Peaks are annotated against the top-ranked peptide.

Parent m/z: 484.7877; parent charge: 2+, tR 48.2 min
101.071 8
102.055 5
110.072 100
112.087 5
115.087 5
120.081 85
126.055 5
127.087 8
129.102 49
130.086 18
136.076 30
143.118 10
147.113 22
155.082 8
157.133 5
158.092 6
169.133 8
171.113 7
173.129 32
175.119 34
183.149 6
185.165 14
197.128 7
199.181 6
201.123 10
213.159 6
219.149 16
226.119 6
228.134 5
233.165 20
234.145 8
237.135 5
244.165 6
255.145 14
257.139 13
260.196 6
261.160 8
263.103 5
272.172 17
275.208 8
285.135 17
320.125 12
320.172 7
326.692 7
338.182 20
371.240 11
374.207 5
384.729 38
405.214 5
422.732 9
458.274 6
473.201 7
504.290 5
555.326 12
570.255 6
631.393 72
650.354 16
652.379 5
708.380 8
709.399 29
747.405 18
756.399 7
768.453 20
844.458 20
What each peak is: y(1) +R 175.12, y(2) +P 272.17, y(3) +V 371.24, y(5) +FI 631.39, y(6) +H 768.45, y(6)++ 384.73, b(2) +TV 201.12, b(3) +H 338.18, y(1)-NH3 158.09, y(2)-NH3 255.15, b(3)-H2O 320.17, a(2) 173.13, int(VP-CO) 169.13, int(IV-CO) 185.17, int(VP) 197.13, int(IV) 213.16, int(FI-CO) 233.17, int(VH) 237.14, int(HF-CO) 257.14, int(FI) 261.16, int(HF) 285.14, imm(H) 110.07, imm(R-NH3) 112.09, imm(F) 120.08
Peptide call: TVHFIVPR (firm)
Modifications: none; Chemical formula: C46H73N13O10; Precursor error: +0.5 ppm; Explained intensity: 57%; Bonds covered: 5 of 7; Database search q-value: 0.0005; Stretches of unproven order: T1-V2, F4-I5

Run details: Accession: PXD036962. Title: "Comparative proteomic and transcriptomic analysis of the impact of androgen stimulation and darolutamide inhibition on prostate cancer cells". The sample material stems from Homo sapiens. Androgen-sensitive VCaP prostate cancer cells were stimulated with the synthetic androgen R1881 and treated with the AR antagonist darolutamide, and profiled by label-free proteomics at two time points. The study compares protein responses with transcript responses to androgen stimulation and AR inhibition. Experimental condition: strain: VCaP; material: prostate cancer cell line. The protein sample was treated with trypsin for digestion. How were the spectra acquired? On Q Exactive Plus, using HCD.